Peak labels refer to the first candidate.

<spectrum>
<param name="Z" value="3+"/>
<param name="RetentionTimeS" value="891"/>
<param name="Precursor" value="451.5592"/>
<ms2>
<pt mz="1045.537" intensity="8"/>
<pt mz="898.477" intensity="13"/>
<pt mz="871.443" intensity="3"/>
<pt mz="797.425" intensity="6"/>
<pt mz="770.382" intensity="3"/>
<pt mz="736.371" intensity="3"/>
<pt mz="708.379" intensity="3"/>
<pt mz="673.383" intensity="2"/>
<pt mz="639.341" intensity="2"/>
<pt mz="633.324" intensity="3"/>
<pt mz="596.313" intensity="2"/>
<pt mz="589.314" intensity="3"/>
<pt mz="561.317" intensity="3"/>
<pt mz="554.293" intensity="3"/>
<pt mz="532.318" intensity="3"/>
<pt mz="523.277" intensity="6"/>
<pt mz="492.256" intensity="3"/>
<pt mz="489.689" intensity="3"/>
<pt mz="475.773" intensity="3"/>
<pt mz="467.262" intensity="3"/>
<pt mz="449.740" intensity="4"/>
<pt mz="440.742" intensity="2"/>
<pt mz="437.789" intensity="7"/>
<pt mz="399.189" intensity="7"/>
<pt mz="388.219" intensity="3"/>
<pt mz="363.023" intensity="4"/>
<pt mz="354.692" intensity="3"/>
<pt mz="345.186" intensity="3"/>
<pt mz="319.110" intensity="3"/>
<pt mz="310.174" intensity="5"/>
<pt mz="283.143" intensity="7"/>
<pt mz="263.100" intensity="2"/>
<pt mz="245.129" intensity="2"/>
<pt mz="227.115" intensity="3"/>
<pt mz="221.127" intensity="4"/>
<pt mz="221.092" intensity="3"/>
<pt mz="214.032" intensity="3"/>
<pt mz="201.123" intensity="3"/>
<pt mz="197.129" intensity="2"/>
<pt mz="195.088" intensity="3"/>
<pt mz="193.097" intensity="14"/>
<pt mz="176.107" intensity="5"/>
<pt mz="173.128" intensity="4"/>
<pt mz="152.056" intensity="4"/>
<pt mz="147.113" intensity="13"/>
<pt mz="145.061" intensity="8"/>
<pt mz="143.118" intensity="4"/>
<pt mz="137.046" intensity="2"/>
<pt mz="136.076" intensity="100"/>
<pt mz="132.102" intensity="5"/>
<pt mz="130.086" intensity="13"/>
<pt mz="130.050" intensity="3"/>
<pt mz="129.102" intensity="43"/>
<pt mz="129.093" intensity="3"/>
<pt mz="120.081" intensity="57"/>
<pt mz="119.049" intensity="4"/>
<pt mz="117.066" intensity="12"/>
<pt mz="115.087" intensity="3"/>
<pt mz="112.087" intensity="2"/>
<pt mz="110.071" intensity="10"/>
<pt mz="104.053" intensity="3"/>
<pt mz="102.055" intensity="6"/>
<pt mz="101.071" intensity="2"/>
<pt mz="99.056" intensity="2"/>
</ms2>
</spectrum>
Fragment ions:
147.11 y1 +K
310.17 y2 +Y
554.29 y4 +PF
797.43 y6 +SR
898.48 y7 +T
449.74 y7^2+
1045.54 y8 +F
523.28 y8^2+
633.32 y10^2+ +GY
145.06 b2 +SG
129.10 y1-H2O
130.09 y1-NH3
440.74 y7-H2O^2+
117.07 a2
193.10 int(GY-CO)
221.09 int(GY)
245.13 int(PF)
345.19 int(TSR)
492.26 int(FTSR)
112.09 imm R-NH3
120.08 imm F
136.08 imm Y
Best candidate: SGYFTSRPFYK (very high, 99%)
Mods: none
Theoretical neutral mass: 1351.6561 Da
Precursor mass error: -0.2 ppm
Backbone bonds with an ion: 8 of 10
Species: Homo sapiens

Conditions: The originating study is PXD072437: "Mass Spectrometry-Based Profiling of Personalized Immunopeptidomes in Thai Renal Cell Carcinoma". Sample from Homo sapiens. Conditions of this sample: material: kidney tumour tissue; clinical group: renal cell carcinoma; extract: HLA class I immunopeptides (W6/32 immunoprecipitation); fraction: 3. These peptides were analyzed without prior protease digestion. These spectra were measured on Q Exactive HF.